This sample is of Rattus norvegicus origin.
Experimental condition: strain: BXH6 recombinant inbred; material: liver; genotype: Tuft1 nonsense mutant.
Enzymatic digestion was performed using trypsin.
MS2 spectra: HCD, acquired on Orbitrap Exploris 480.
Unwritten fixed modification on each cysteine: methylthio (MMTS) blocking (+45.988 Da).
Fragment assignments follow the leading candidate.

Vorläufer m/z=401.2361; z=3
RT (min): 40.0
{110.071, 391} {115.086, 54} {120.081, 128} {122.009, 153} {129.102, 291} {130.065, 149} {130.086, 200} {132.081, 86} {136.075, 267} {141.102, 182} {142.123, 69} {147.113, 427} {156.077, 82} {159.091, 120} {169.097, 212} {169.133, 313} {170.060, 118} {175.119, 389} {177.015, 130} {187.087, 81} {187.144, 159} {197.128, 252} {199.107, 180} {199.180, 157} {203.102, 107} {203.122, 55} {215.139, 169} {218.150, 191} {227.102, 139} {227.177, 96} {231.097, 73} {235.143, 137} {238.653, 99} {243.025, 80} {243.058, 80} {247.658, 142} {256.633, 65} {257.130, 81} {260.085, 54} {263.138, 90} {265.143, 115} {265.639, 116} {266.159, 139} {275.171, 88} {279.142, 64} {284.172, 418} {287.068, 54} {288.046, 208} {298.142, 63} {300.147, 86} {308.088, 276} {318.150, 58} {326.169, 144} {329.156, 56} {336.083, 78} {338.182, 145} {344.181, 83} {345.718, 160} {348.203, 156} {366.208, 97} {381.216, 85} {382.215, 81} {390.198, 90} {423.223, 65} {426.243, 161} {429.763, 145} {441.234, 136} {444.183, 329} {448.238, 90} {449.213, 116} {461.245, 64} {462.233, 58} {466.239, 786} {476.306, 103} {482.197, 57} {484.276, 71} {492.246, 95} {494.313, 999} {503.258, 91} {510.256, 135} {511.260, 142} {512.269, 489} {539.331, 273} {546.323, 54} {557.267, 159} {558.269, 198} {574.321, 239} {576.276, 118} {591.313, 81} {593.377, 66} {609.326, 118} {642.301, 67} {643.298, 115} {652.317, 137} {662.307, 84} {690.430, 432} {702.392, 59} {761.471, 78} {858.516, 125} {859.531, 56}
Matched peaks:
| m/z | ion |
|---|---|
| 110.07 | imm. H |
| 129.10 | y1-H2O |
| 130.09 | y1-NH3 |
| 147.11 | y1 |
| 187.14 | a2 |
| 197.13 | b2-H2O |
| 215.14 | b2 |
| 247.66 | y4++ |
| 266.16 | y2-H2O |
| 284.17 | y2 |
| 298.14 | int. EPA |
| 326.17 | b3-H2O |
| 344.18 | b3 |
| 345.72 | y6++ |
| 348.20 | int. PIH |
| 423.22 | b4-H2O |
| 429.76 | y8++ |
| 441.23 | b4 |
| 484.28 | a5 |
| 494.31 | y4 |
| 512.27 | b5 |
| 591.31 | b6-H2O |
| 593.38 | y5 |
| 609.33 | b6 |
| 690.43 | y6 |
| 761.47 | y7 |
| 858.52 | y8 |
Likeliest peptide: LTEPAPVPIHK (very strong)
Formula: C56H92N14O15
Mass error: -0.2 ppm
Neutral mass: 1200.686 Da
Residues whose order the peaks leave open: L1-T2, P8-I9